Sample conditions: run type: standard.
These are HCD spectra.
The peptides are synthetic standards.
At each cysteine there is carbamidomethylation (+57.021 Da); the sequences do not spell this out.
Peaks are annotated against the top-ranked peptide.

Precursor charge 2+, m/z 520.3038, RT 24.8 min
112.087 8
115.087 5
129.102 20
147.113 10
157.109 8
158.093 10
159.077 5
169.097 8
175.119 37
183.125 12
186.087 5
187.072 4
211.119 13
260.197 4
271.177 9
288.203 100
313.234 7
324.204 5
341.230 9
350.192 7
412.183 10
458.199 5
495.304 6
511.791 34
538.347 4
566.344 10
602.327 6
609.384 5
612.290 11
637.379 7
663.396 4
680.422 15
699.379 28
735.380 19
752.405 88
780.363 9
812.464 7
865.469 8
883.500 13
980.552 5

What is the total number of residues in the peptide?
It contains 10 residues.

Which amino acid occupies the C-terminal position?
Arginine, written R.

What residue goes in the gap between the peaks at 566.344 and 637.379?
That is a gap of 71.035, so it matches alanine (A) (residue mass 71.037).

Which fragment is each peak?
imm R-NH3: 112.087
y1-H2O: 157.109
y1-NH3: 158.093
int. AD-CO: 159.077
y1: 175.119
int. AD: 187.072
b2-NH3: 211.119
y2-NH3: 271.177
y2: 288.203
a3: 313.234
b3-NH3: 324.204
b3: 341.230
y7^2: 350.192
int. PGAAD: 412.183
b5: 495.304
p-NH3^2: 511.791
a6: 538.347
b6: 566.344
y6: 602.327
a7: 609.384
b7: 637.379
y7: 699.379
b8-NH3: 735.380
b8: 752.405
y8: 812.464
y9: 883.500

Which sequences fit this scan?
RALPGAADLR (very strong)

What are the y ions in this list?
y1, y2, y6, y7, y8 and y9.

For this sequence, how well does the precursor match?
The calculated m/z is 520.3040, so the error is -0.4 ppm.